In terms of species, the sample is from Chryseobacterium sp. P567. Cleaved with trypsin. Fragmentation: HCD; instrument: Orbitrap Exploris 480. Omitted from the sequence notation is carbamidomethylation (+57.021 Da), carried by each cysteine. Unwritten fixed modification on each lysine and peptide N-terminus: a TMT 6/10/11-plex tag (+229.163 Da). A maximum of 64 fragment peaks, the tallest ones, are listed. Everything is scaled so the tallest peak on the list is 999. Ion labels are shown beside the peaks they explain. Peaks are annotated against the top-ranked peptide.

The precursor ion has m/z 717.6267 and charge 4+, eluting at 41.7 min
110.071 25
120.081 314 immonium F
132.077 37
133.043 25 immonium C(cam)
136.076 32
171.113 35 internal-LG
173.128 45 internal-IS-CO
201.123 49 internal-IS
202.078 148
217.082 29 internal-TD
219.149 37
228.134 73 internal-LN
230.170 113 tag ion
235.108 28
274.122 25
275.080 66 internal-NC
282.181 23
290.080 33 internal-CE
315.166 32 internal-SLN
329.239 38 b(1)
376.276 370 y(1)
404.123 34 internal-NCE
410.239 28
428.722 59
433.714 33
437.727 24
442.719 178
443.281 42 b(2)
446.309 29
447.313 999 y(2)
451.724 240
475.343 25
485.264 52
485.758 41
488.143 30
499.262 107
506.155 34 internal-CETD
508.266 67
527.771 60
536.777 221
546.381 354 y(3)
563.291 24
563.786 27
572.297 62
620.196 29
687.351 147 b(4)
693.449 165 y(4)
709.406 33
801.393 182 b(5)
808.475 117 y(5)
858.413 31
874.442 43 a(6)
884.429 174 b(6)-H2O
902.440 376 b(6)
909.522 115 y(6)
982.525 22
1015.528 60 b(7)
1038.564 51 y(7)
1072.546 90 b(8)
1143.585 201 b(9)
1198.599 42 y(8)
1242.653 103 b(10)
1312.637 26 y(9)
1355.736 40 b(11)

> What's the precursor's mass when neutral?
With 1.00728 as the proton mass, (m/z − 1.00728) × 4 = 2866.478 Da.

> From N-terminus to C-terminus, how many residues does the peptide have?
Residue count: 22.

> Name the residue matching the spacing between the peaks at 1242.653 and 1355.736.
The distance between the peaks is 113.083, which fits the residue mass of leucine or isoleucine (L/I), 113.084.

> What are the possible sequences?
#1 VNEDNTLGAVISLNCETDFVAK [99%]

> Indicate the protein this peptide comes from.
Elongation factor Ts (tsf, A0A0N0ZSR6, Chryseobacterium indologenes), residues 67 to 88.

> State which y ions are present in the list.
y1, y2, y3, y4, y5, y6, y7, y8 and y9.

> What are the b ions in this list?
b1, b2, b4, b5, b6, b7, b8, b9, b10 and b11.

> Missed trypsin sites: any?
No missed cleavages.